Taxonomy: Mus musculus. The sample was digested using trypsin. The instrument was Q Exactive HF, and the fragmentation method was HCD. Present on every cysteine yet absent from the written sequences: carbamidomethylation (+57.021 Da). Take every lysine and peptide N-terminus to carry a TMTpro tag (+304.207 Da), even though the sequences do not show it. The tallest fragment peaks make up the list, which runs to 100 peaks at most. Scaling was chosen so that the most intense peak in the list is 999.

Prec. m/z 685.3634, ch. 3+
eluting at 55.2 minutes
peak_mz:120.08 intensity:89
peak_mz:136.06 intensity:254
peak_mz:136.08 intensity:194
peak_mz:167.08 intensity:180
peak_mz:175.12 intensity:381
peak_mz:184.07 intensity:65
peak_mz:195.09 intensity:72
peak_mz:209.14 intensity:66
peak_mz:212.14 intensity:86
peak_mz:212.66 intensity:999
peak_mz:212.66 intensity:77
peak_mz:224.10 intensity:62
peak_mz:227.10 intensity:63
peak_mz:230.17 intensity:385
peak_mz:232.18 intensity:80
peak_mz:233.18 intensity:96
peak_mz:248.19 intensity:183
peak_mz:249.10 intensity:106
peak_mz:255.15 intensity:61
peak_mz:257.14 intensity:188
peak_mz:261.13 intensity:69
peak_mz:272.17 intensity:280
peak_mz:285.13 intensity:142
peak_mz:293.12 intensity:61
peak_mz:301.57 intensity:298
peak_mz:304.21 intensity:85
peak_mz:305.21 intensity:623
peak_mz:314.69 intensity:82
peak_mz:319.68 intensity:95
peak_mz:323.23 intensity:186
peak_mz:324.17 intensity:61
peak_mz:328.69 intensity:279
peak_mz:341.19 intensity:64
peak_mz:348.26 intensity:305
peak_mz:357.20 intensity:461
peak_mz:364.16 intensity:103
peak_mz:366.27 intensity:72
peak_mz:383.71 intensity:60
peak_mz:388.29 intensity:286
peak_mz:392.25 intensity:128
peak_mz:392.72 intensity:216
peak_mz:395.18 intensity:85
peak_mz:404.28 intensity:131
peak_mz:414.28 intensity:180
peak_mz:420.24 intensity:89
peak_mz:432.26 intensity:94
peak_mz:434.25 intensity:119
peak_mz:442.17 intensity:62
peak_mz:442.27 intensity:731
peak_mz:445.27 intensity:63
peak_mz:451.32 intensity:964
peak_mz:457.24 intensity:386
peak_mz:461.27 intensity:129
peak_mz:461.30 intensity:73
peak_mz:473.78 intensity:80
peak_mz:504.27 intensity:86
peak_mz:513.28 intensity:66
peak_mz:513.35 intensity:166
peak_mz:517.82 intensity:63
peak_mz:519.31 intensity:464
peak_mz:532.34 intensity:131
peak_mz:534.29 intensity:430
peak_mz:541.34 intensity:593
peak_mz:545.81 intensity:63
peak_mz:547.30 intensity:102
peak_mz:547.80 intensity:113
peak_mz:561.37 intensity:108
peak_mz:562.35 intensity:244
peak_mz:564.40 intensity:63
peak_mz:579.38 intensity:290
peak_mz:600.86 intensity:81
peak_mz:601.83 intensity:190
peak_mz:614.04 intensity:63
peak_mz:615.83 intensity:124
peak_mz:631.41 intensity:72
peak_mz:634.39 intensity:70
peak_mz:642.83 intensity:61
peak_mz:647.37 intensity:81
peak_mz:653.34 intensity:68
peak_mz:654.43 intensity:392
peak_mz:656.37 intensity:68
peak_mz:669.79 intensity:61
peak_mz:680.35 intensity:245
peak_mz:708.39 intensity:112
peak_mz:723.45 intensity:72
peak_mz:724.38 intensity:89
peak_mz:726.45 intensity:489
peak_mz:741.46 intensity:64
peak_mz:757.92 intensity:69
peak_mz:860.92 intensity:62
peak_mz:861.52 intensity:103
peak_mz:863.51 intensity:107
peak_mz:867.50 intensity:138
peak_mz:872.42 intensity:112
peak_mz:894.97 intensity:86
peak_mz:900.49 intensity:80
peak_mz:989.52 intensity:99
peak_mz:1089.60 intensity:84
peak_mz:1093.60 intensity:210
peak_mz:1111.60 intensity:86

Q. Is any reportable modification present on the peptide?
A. Affirmative: phosphorylation on S6.

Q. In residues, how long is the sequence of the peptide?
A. A total of 12 residues.

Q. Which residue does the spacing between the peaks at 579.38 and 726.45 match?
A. A residue mass of 147.07, that of phenylalanine (F), matches the observed gap of 147.07.

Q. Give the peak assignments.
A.
mz,ion
451.32,y1
579.38,y2
726.45,y3
863.51,y4
432.26,y4^2
1089.60,y6
442.27,b1
541.34,b2
654.43,b3
741.46,b4
561.37,y2-H2O
562.35,y2-NH3
708.39,y10-H3PO4^2
757.92,y11-H3PO4^2
723.45,b4-H2O
867.50,b6-H3PO4
434.25,b6-H3PO4^2
1093.60,b8-H3PO4
547.30,b8-H3PO4^2
615.83,b9-H3PO4^2
414.28,a1
513.35,a2
364.16,int. PEH
120.08,imm F
305.21,cleaved tag
547.80,b8-H3PO4^2 13C

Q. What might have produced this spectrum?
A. HVLSGS(ph)PEHFQK (0.90) or HVLS(ph)GSPEHFQK (0.05)
The fragments leave the site open.